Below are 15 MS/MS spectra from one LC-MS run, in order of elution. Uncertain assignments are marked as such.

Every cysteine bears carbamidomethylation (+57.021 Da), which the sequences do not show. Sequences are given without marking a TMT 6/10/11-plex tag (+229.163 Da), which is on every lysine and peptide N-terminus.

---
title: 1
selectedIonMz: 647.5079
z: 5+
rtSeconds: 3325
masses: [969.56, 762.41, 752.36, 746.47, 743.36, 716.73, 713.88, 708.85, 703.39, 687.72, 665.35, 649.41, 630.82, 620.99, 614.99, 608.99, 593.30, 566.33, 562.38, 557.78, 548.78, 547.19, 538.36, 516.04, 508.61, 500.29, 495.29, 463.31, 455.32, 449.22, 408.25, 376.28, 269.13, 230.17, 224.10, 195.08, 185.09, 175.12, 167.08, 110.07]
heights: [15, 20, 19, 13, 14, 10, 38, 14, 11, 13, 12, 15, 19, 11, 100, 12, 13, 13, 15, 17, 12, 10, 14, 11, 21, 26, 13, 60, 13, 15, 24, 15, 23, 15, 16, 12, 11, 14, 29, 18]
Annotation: [(110.07, "immonium H"), (230.17, "intact tag"), (376.28, "y1"), (408.25, "y6-H3PO4^2"), (463.31, "y2"), (495.29, "b3"), (557.78, "b10-H3PO4^2"), (562.38, "y3"), (566.33, "b4"), (593.30, "b11-H3PO4^2"), (649.41, "y4"), (703.39, "b5"), (708.85, "b14-H3PO4^2"), (746.47, "y5"), (752.36, "b15-H3PO4^2"), (969.56, "y8-H3PO4")]
Likeliest peptide: GAHAHS(ph)GPTSAGSSSVPSPGQPGS(ph)PSVSK (confidence 40%); or GAHAHSGPTS(ph)AGSSSVPSPGQPGS(ph)PSVSK (confidence 20%); or GAHAHSGPT(ph)SAGSSSVPSPGQPGS(ph)PSVSK (confidence 15%); or GAHAHSGPTSAGSS(ph)SVPSPGQPGS(ph)PSVSK (confidence 10%); or another sequence or form (confidence 15%)
The fragments leave the site open.
Protein match: Protein piccolo (Pclo, Q9QYX7)
Residues: 4575-4603

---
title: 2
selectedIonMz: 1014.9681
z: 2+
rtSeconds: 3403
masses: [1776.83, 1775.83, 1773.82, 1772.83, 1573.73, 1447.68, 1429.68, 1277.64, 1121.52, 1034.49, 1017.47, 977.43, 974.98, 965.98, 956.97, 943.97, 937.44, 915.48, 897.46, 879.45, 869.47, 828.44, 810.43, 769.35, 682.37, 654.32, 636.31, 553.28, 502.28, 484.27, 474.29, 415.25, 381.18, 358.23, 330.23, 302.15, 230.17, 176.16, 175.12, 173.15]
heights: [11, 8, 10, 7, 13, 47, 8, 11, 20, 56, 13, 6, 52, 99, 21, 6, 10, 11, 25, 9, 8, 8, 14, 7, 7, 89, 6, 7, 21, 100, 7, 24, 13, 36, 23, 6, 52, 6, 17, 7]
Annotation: [(175.12, "y1"), (230.17, "intact tag"), (302.15, "y3-NH3"), (330.23, "a1"), (358.23, "b1"), (381.18, "int(PPAD)"), (415.25, "b2"), (484.27, "b3-H3PO4"), (553.28, "y5"), (636.31, "y6-H2O"), (654.32, "y6"), (682.37, "b5-H3PO4"), (769.35, "y7"), (810.43, "b6-H3PO4"), (897.46, "b7-H3PO4"), (937.44, "y9"), (965.98, "precursor-H3PO4^2"), (977.43, "b7-H2O"), (1017.47, "y10-NH3"), (1034.49, "y10"), (1121.52, "y11"), (1277.64, "b11-H3PO4"), (1429.68, "y14-H2O"), (1447.68, "y14"), (1573.73, "y16-H3PO4")]
Likeliest peptide: QGS(ph)PTQSPPADTSFGSR (confidence 90%); or QGSPT(ph)QSPPADTSFGSR (confidence 5%)
The fragments leave the site open.
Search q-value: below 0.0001
Protein match: Regulating synaptic membrane exocytosis protein 1 (Rims1, Q99NE5)
Residues: 1021-1037

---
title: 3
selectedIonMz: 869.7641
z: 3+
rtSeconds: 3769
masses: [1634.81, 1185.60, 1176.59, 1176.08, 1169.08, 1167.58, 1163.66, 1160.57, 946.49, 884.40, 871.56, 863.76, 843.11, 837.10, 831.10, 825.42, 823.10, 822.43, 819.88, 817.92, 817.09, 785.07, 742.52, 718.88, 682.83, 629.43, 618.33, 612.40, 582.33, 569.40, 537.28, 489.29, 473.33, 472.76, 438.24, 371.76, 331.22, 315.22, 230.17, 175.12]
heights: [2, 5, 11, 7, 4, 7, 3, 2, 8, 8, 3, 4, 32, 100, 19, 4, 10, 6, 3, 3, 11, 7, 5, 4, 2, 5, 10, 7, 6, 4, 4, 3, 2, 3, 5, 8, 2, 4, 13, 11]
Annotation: [(175.12, "y1"), (230.17, "intact tag"), (315.22, "y3^2"), (331.22, "b1"), (371.76, "y4^2"), (438.24, "b6^2"), (472.76, "b7-H3PO4^2"), (489.29, "b3"), (537.28, "b8-H3PO4^2"), (582.33, "y7^2"), (612.40, "y3-NH3"), (618.33, "b4"), (629.43, "y3"), (718.88, "y10^2"), (742.52, "y4"), (817.92, "y12-H3PO4^2"), (819.88, "b13-H3PO4^2"), (837.10, "precursor-H3PO4^3"), (863.76, "precursor-H2O^3"), (871.56, "y5"), (884.40, "b14-H3PO4^2"), (946.49, "y14-H3PO4^2"), (1163.66, "y7")]
Likeliest peptide: TASETRS(ph)EGSEYEEIPKR (confidence 98%)
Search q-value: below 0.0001
Protein match: Protein PRRC2A (Prrc2a, Q7TSC1)
Residues: 1081-1098

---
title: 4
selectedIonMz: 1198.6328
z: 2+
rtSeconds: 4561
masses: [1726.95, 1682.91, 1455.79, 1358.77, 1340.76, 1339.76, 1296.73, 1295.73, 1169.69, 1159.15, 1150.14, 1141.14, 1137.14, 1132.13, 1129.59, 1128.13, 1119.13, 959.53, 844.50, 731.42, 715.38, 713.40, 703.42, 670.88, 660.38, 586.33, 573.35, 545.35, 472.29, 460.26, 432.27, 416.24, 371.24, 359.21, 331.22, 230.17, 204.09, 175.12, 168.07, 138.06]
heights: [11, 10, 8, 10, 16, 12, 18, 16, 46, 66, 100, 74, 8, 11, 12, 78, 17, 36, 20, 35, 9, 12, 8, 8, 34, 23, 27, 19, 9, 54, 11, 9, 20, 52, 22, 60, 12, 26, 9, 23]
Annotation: [(175.12, "y1"), (230.17, "intact tag"), (331.22, "a1"), (359.21, "b1"), (371.24, "y3"), (432.27, "a2"), (460.26, "b2"), (472.29, "y4"), (545.35, "a3"), (573.35, "b3"), (586.33, "y5"), (660.38, "b4"), (703.42, "a5"), (713.40, "b5-H2O"), (715.38, "y6"), (731.42, "b5"), (844.50, "b6"), (959.53, "b7"), (1129.59, "b9-H3PO4"), (1169.69, "y8"), (1339.76, "y10-H3PO4"), (1340.76, "y10-H3PO4 iso1")]
Likeliest peptide: ETISAIDTS(ph)PKENTPVR (confidence 95%)
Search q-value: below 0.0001
Protein match: Protein shisa-6 (Shisa6, Q3UH99)
Residues: 239-255

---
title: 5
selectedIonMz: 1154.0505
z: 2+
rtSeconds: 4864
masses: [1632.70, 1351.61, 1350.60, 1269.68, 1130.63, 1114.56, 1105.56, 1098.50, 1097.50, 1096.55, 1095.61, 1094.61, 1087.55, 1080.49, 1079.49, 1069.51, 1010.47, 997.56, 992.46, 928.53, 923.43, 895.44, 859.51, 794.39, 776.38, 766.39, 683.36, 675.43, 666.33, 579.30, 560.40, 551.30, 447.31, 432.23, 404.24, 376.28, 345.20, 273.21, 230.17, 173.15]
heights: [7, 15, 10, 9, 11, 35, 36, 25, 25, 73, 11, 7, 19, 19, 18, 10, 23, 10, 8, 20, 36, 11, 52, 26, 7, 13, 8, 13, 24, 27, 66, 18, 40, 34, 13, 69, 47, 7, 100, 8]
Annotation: [(230.17, "intact tag"), (345.20, "b1"), (376.28, "y1"), (404.24, "a2"), (432.23, "b2"), (447.31, "y2"), (551.30, "a3"), (560.40, "y3"), (579.30, "b3"), (666.33, "b4"), (675.43, "y4"), (766.39, "a5"), (776.38, "b5-H2O"), (794.39, "b5"), (859.51, "y6"), (895.44, "a6"), (923.43, "b6"), (928.53, "y7-H3PO4"), (992.46, "b7-H2O"), (1010.47, "b7"), (1069.51, "a8"), (1079.49, "b8-H2O"), (1080.49, "b8-H2O iso1"), (1097.50, "b8"), (1098.50, "b8 iso1"), (1350.60, "b11-H3PO4"), (1351.61, "b11-H3PO4 iso1")]
Likeliest peptide: DSFSQESSPSS(ph)PSDLAK (confidence 90%)
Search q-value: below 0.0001
Protein match: Protein piccolo (Pclo, Q9QYX7)
Residues: 1331-1347

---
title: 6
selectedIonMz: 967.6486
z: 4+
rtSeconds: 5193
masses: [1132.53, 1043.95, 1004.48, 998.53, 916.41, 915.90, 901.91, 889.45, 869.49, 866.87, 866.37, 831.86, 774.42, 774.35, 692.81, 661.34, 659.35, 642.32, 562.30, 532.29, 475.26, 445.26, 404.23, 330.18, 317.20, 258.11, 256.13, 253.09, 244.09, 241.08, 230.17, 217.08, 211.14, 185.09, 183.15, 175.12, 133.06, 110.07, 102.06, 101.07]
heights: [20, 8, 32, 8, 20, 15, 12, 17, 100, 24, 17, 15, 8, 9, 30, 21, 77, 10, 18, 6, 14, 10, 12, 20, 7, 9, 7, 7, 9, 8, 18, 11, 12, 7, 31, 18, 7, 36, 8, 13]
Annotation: [(101.07, "immonium Q"), (102.06, "immonium E"), (110.07, "immonium H"), (175.12, "y1"), (183.15, "int(PL-CO)"), (185.09, "int(PS)"), (211.14, "int(PL)"), (217.08, "int(SE)"), (230.17, "intact tag"), (244.09, "int(DQ)"), (253.09, "int(HD)"), (256.13, "int(PSA)"), (258.11, "int(QE)"), (317.20, "b1"), (330.18, "y7^2"), (404.23, "y4"), (445.26, "b2"), (475.26, "y5"), (532.29, "b3"), (562.30, "y6"), (642.32, "y7-NH3"), (659.35, "y7"), (661.34, "b4"), (692.81, "b10^2"), (774.35, "b11^2"), (774.42, "b5"), (831.86, "b12^2"), (866.37, "b13-H3PO4^2"), (866.87, "b13-H3PO4^2 iso1"), (869.49, "y9"), (889.45, "b6"), (915.90, "b14-H3PO4^2"), (916.41, "b14-H3PO4^2 iso1"), (998.53, "y10"), (1004.48, "b7"), (1132.53, "b8")]
Likeliest peptide: SQSELDDQHDYDS(ph)VASDEDT(ph)DQEPLPSAGATR (confidence 50%); or SQSELDDQHDYDS(ph)VAS(ph)DEDTDQEPLPSAGATR (confidence 40%)
The fragments leave the site open.
Protein match: ARF GTPase-activating protein GIT1 (Git1, Q68FF6)
Residues: 382-413

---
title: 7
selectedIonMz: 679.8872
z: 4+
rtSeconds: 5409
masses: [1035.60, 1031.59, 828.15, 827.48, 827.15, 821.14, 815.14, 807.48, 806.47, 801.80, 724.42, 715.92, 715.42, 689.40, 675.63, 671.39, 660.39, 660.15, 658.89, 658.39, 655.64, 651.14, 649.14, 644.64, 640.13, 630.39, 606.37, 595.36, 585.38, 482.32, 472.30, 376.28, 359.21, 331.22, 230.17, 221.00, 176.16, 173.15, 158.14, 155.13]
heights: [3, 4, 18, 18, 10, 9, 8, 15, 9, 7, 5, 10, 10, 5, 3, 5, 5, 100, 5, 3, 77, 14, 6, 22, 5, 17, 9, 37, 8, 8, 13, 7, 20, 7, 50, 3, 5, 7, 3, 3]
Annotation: [(230.17, "intact tag"), (331.22, "a1"), (359.21, "b1"), (376.28, "y1"), (472.30, "b2"), (482.32, "y4^2"), (585.38, "b3"), (595.36, "y6^2"), (606.37, "y3"), (630.39, "b7^2"), (675.63, "precursor-NH3^4"), (715.42, "b9-H3PO4^2"), (715.92, "b9-H3PO4^2 iso1")]
Likeliest peptide: ELITTKDTS(ph)PEKTEK (confidence 75%); or ELITTKDT(ph)SPEKTEK (confidence 10%); or ELIT(ph)TKDTSPEKTEK (confidence 10%); or ELITT(ph)KDTSPEKTEK (confidence 5%)
The fragments leave the site open.
Protein match: Microtubule-associated protein 2 (Map2, P20357)
Residues: 1005-1019

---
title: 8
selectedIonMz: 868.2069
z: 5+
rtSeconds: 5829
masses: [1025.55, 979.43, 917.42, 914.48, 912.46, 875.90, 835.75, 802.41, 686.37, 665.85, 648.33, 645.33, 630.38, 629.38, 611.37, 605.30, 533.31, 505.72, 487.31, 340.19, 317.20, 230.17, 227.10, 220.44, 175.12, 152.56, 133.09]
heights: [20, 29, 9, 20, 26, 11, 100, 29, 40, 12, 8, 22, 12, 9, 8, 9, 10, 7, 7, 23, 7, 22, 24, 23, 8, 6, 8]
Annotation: [(175.12, "y1"), (230.17, "intact tag"), (317.20, "b1"), (340.19, "int(PEL)"), (533.31, "y5"), (648.33, "y6"), (686.37, "b5"), (912.46, "b7"), (979.43, "y9"), (1025.55, "b8")]
Likeliest peptide: SNGPTPELLASS(ph)PPDNKSPDEATAADQESEDDLSASR (confidence 25%); or SNGPTPELLASSPPDNKS(ph)PDEATAADQESEDDLSASR (confidence 25%); or SNGPTPELLAS(ph)SPPDNKSPDEATAADQESEDDLSASR (confidence 5%); or another sequence or form (confidence 45%)
The fragments leave the site open.

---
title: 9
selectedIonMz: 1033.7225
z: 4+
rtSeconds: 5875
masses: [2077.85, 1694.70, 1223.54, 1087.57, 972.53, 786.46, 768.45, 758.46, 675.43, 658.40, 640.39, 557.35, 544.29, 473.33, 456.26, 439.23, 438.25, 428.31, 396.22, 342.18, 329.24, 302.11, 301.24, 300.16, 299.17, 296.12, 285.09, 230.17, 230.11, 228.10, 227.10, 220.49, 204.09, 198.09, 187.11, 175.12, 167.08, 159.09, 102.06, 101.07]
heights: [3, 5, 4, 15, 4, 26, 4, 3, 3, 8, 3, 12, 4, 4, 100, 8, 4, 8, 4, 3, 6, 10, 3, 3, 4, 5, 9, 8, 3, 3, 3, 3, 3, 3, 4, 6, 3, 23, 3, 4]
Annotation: [(101.07, "immonium Q"), (102.06, "immonium E"), (159.09, "immonium W"), (175.12, "y1"), (187.11, "int(VS)"), (227.10, "int(PE)"), (230.11, "int(TQ)"), (230.17, "intact tag"), (301.24, "a1"), (302.11, "int(WD)"), (329.24, "b1"), (342.18, "y3-NH3"), (428.31, "b2"), (438.25, "y4-H2O"), (439.23, "y4-NH3"), (456.26, "y4"), (557.35, "b3"), (640.39, "b4-H2O"), (658.40, "b4"), (758.46, "a5"), (768.45, "b5-H2O"), (786.46, "b5"), (972.53, "b6"), (1087.57, "b7")]
Likeliest peptide: VVETQWDVSSAASPESPEECARPEEPAS(ph)PEDPPSR (confidence 45%); or VVETQWDVSSAAS(ph)PESPEECARPEEPASPEDPPSR (confidence 15%); or VVETQWDVSSAASPES(ph)PEECARPEEPASPEDPPSR (confidence 15%); or VVETQWDVS(ph)SAASPESPEECARPEEPASPEDPPSR (confidence 5%); or another sequence or form (confidence 20%)
The fragments leave the site open.
Protein match: Kelch repeat and BTB domain-containing protein 11 (Kbtbd11, Q8BNW9)
Residues: 80-114

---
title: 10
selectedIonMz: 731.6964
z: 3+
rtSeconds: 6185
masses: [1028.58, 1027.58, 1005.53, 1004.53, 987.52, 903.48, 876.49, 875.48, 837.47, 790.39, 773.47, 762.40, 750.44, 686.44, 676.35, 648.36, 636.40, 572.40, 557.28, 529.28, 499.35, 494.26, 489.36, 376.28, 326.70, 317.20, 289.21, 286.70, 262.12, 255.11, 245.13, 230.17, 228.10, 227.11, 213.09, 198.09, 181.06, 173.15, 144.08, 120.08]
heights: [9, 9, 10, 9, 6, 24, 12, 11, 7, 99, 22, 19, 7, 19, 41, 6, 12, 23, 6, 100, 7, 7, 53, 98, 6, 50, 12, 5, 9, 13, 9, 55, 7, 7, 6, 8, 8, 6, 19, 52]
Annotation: [(120.08, "immonium F"), (213.09, "int(PD)"), (230.17, "intact tag"), (262.12, "int(FN)"), (289.21, "a1"), (317.20, "b1"), (376.28, "y1"), (489.36, "y2"), (529.28, "b3"), (572.40, "y3-CH4SO"), (636.40, "y3"), (648.36, "a4"), (676.35, "b4"), (686.44, "y4-CH4SO"), (750.44, "y4"), (762.40, "a5"), (773.47, "y5-CH4SO"), (790.39, "b5"), (837.47, "y5"), (875.48, "a6"), (876.49, "a6 iso1"), (903.48, "b6"), (1004.53, "b7"), (1005.53, "b7 iso1")]
Likeliest peptide: SPDFNLTGS(ph)QSNM(ox)LK (confidence 85%); or SPDFNLTGSQS(ph)NM(ox)LK (confidence 10%); or SPDFNLT(ph)GSQSNM(ox)LK (confidence 5%)
The fragments leave the site open.
Protein match: Glutamate receptor ionotropic, NMDA 2A (Grin2a, P35436)
Residues: 882-896

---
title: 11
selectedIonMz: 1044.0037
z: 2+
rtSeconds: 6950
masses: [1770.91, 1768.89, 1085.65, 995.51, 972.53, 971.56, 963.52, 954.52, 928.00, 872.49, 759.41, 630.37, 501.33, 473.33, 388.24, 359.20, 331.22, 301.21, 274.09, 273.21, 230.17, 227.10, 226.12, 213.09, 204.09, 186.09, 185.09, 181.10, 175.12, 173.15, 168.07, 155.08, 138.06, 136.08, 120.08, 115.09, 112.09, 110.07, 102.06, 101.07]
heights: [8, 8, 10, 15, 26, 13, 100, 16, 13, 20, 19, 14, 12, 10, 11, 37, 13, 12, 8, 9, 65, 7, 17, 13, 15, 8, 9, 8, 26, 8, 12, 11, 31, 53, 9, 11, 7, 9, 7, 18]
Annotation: [(102.06, "immonium E"), (112.09, "immonium R-NH3"), (175.12, "y1"), (230.17, "intact tag"), (331.22, "b1"), (359.20, "y3"), (388.24, "b2"), (473.33, "a3"), (501.33, "b3"), (630.37, "b4"), (759.41, "b5"), (872.49, "b6"), (971.56, "b7")]
Likeliest peptide: TGLEELVLSEM(ox)NS(ph)PSR (confidence 80%); or TGLEELVLS(ph)EM(ox)NSPSR (confidence 20%)
The fragments leave the site open.
Protein match: GRIP1-associated protein 1 (Gripap1, Q8VD04)
Residues: 608-623

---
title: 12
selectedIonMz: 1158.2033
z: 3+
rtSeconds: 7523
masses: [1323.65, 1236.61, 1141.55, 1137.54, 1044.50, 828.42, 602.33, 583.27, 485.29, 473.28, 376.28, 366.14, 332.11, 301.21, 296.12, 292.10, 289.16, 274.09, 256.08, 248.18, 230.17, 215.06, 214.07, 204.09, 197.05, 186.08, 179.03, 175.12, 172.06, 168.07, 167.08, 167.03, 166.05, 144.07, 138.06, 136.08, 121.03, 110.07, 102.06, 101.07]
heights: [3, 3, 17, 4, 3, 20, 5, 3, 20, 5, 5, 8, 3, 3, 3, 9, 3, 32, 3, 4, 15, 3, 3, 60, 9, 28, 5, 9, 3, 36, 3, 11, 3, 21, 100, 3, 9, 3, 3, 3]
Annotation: [(101.07, "immonium Q"), (102.06, "immonium E"), (175.12, "y1"), (230.17, "intact tag"), (289.16, "y2"), (301.21, "b1"), (473.28, "y4"), (485.29, "b3-H3PO4"), (583.27, "b3"), (602.33, "y5"), (828.42, "y7"), (1044.50, "y9"), (1137.54, "b8"), (1141.55, "y10"), (1236.61, "b9"), (1323.65, "b10")]
Likeliest peptide: ATT(ph)PQLTDVSEDLDQQS(ph)LPSEPEEALNR (confidence 55%); or AT(ph)TPQLTDVSEDLDQQS(ph)LPSEPEEALNR (confidence 20%); or ATT(ph)PQLTDVS(ph)EDLDQQSLPSEPEEALNR (confidence 10%); or another sequence or form (confidence 15%)
The fragments leave the site open.
Protein match: Reticulophagy regulator 2 (Retreg2, Q6NS82)
Residues: 323-350

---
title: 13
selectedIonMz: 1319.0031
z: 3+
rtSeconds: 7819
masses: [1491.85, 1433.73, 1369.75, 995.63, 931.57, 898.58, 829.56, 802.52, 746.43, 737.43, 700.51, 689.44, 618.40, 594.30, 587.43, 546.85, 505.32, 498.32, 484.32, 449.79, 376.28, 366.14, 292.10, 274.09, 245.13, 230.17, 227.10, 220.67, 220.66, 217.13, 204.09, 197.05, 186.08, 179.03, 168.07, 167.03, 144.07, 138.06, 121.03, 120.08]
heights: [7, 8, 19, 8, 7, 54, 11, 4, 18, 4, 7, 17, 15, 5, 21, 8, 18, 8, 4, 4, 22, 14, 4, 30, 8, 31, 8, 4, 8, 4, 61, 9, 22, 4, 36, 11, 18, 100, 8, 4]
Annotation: [(120.08, "immonium F"), (230.17, "intact tag"), (376.28, "y1"), (449.79, "b4-H3PO4^2"), (498.32, "b5-H3PO4^2"), (505.32, "y2"), (546.85, "b6-H3PO4^2"), (587.43, "b1"), (618.40, "y3"), (689.44, "y4"), (700.51, "b2"), (746.43, "b10-H3PO4^2"), (802.52, "y5"), (829.56, "b3"), (898.58, "b4-H3PO4"), (931.57, "y6"), (995.63, "b5-H3PO4"), (1369.75, "y10-CH4SO"), (1433.73, "y10"), (1491.85, "b10-H3PO4")]
Likeliest peptide: KLES(ph)PPPSTNPFLEDETTPEM(ox)EELALEK (confidence 99%)
Protein match: Vacuolar protein sorting-associated protein 53 homolog (Vps53, Q8CCB4)
Residues: 374-401

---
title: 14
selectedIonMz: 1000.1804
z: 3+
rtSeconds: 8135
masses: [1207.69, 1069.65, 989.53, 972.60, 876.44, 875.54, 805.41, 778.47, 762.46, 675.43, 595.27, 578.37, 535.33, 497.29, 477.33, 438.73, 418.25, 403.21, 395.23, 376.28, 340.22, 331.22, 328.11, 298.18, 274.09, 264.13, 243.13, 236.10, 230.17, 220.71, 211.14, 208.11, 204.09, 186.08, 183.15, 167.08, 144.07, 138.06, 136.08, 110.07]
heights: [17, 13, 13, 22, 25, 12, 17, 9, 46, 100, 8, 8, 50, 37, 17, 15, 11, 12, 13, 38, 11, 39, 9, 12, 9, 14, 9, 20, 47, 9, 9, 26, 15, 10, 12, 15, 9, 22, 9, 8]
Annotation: [(183.15, "int(PL-CO)"), (211.14, "int(PL)"), (230.17, "intact tag"), (243.13, "int(LE)"), (298.18, "int(PLS)"), (331.22, "b1"), (376.28, "y1"), (395.23, "int(PPLS)"), (477.33, "y2"), (497.29, "b3-H3PO4"), (535.33, "y8^2"), (578.37, "y3"), (595.27, "b3"), (675.43, "y4"), (762.46, "y5"), (778.47, "b6-H3PO4"), (805.41, "b5"), (875.54, "y6"), (876.44, "b6"), (972.60, "y7"), (989.53, "b7"), (1069.65, "y8")]
Likeliest peptide: TPS(ph)PLALEDTVELSS(ph)PPLSPTTK (confidence 50%); or TPS(ph)PLALEDT(ph)VELSSPPLSPTTK (confidence 25%); or TPS(ph)PLALEDTVELS(ph)SPPLSPTTK (confidence 20%)
The fragments leave the site open.
Protein match: Lymphocyte-specific protein 1 (Lsp1, P19973)
Residues: 166-188

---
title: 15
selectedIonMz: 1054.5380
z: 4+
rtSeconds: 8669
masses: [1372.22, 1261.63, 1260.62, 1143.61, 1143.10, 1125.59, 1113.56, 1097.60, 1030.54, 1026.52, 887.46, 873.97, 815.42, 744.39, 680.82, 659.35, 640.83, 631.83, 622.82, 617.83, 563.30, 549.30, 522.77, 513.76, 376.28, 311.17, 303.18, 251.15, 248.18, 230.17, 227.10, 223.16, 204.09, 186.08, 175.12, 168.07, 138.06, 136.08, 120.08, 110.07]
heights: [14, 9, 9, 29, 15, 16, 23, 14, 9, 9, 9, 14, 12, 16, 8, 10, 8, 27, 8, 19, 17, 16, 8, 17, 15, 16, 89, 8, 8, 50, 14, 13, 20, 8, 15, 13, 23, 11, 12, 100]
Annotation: [(110.07, "immonium H"), (120.08, "immonium F"), (175.12, "y1"), (227.10, "int(EP)"), (230.17, "intact tag"), (251.15, "b2^2"), (303.18, "y2"), (311.17, "int(PNV)"), (513.76, "b8-H3PO4^2"), (563.30, "b9-H3PO4^2"), (631.83, "b10-H3PO4^2"), (659.35, "y5"), (680.82, "b10^2"), (744.39, "b5-H3PO4"), (815.42, "b6-H3PO4"), (873.97, "y12^2"), (887.46, "y7"), (1026.52, "b8-H3PO4"), (1113.56, "y9"), (1125.59, "b9-H3PO4"), (1143.10, "y17^2"), (1143.61, "y17^2 iso1"), (1260.62, "y10"), (1261.63, "y10 iso1")]
Likeliest peptide: DRSSS(ph)APNVHINTIEPVNIDEKFPEVELQDQR (confidence 40%); or DRSS(ph)SAPNVHINTIEPVNIDEKFPEVELQDQR (confidence 25%); or DRS(ph)SSAPNVHINTIEPVNIDEKFPEVELQDQR (confidence 20%)
The fragments leave the site open.
Protein match: Isoform 1 of Serine/threonine-protein kinase B-raf (Braf, P28028-1)
Residues: 344-375

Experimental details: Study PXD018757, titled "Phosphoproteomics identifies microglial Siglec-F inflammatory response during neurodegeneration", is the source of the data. Material from Mus musculus was analysed. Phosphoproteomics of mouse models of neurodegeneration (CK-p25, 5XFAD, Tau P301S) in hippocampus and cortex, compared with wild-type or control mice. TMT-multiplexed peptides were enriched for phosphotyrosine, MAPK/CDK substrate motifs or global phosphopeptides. Urea lysis, trypsin digestion, TMT 6/10-plex labelling, pTyr IP plus IMAC, pSer/pThr motif IP, high-pH fractionation, Fe-NTA; nanoLC-MS/MS on Q Exactive Plus/HF-X Orbitrap, HCD. Conditions of this sample: method: TMT labelled, phosphopeptide enrichment, LC-MS/MS. Proteins were proteolysed with trypsin. Peptides were fragmented with HCD.